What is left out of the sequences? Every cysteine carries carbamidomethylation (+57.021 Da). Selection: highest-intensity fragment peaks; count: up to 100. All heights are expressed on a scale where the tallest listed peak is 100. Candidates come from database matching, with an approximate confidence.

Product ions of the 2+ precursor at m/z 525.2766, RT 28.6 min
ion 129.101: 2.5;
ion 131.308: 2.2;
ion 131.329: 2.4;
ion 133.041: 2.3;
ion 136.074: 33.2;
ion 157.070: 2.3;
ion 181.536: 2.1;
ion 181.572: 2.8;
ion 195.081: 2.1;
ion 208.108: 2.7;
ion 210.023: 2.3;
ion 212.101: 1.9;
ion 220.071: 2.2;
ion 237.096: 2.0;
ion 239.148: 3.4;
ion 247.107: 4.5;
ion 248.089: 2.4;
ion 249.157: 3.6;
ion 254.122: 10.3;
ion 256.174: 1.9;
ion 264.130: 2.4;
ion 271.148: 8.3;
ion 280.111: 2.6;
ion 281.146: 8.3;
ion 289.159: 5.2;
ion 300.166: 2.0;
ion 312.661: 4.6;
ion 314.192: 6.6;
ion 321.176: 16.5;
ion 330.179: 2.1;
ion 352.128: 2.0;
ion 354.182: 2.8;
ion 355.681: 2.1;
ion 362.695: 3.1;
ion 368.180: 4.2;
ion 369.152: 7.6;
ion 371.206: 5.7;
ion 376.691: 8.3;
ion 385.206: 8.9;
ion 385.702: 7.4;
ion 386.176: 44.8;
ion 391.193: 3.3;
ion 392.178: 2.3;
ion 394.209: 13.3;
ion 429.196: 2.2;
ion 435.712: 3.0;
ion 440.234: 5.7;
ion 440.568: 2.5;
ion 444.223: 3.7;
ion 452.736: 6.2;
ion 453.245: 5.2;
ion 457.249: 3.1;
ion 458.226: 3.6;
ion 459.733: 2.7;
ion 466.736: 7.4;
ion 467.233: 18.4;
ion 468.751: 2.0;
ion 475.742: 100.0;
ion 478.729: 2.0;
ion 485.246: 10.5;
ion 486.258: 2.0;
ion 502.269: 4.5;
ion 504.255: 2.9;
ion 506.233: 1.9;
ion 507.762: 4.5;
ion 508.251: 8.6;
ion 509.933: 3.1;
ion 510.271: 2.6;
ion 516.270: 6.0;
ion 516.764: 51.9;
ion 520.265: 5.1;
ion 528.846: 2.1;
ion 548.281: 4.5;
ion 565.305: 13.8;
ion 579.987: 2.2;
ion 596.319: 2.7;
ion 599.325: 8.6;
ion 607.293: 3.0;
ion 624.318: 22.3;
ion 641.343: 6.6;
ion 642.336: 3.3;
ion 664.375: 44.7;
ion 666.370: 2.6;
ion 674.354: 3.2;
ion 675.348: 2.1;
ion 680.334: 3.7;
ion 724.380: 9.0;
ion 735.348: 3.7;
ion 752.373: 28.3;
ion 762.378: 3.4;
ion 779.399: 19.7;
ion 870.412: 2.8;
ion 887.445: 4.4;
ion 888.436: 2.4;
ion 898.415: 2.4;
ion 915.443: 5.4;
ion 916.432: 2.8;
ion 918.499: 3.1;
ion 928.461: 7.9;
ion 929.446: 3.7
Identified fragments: immonium Y = 136.074; b2-NH3 = 254.122; VR internal = 256.174; b2 = 271.148; y2 = 281.146; b5-NH3(2+) = 312.661; b5(2+) = 321.176; b3-NH3 = 369.152; b6-NH3(2+) = 376.691; b6(2+) = 385.206; b3 = 386.176; y3-H2O = 391.193; y3-NH3 = 392.178; a4 = 457.249; b7-NH3(2+) = 458.226; y7-NH3(2+) = 459.733; b7(2+) = 466.736; b4-H2O = 467.233; b4 = 485.246; prec-H2O(2+) = 516.270; prec-NH3(2+) = 516.764; y4-NH3 = 548.281; y4 = 565.305; b5-NH3 = 624.318; b5 = 641.343; y5 = 664.375; b6-NH3 = 752.373; y6-NH3 = 762.378; y6 = 779.399; b7-NH3 = 915.443
Best candidate: NRDVRQYV
P(correct): 99%
Modified residues: none | Molecular formula: C44H72N16O14 | Share of listed intensity explained: 54% | Organism: Homo sapiens

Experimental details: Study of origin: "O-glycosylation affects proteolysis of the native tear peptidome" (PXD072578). Sampled organism(s): Homo sapiens. The sample: material: tear fluid; extract: endogenous peptides (10 kDa filtrate). The peptides were measured without protease digestion. Instrument used: Orbitrap Eclipse. Fragmentation used: HCD.